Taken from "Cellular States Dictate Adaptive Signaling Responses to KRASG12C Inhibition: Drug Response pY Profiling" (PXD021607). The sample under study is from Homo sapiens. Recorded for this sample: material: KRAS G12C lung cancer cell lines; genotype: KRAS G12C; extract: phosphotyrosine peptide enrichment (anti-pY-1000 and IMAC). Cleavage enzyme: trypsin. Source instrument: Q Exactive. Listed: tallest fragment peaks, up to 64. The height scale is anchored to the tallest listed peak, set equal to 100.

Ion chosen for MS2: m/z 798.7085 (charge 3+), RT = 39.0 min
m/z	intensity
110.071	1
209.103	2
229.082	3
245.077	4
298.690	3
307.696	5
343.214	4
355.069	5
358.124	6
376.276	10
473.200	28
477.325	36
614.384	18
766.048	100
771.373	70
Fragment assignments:
376.276: y1 +K[TMT6plex]
477.325: y2 +T
614.384: y3 +H
307.696: y3++
343.214: y4++ +A
229.082: b2 +[Acetyl]-AD
358.124: b3 +E
298.690: y3-H2O++
766.048: prec-H3PO4+++
209.103: AH internal
245.077: DE internal
110.071: imm. H
Proposed sequence: [Acetyl]-ADELS[Phospho]EK[TMT6plex]QVY[Phospho]DAHTK[TMT6plex] - highly likely, 90%
PTMs: acetylation on the N-terminus, phosphorylation on S5, a TMT 6/10/11-plex tag on K7, phosphorylation on Y10 and a TMT 6/10/11-plex tag on K15
Elemental formula: C92[13C]8H160N22[15N]2O39P2
Calculated mass: 2393.0959 Da
Error: +3.2 ppm
Matched intensity: 65%
Species: Homo sapiens
Precursor neutral mass: 2393.104 Da
Order not fixed by the main ion series: A1-D2, L4-D11